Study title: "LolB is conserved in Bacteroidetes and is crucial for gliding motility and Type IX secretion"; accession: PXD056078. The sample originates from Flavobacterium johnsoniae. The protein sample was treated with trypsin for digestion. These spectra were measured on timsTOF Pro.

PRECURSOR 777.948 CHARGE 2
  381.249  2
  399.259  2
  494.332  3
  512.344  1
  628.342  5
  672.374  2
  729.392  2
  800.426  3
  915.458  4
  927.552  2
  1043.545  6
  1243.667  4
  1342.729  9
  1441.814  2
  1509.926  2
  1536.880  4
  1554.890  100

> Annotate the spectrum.
628.342 (y6), 729.392 (y7 +T), 800.426 (y8 +A), 915.458 (y9 +D), 1043.545 (y10 +K), 1243.667 (y12 +SI), 1342.729 (y13 +V), 1441.814 (y14 +V), 399.259 (b4), 512.344 (b5 +I), 927.552 (b9), 381.249 (b4-18), 494.332 (b5-18), 1554.890 (prec)

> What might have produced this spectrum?
IVVSIKDATPNGNVK (prob. 0.99)

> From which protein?
Large ribosomal subunit protein uL14 (rplN, A5FMZ0), residues 39 to 53.

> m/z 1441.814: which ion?
m/z 1441.814 is labelled y14, which refers to the last 14 residues (VVSIKDATPNGNVK), charge 1+.

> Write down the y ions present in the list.
y6, y7, y8, y9, y10, y12, y13 and y14.

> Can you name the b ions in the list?
b4, b5 and b9.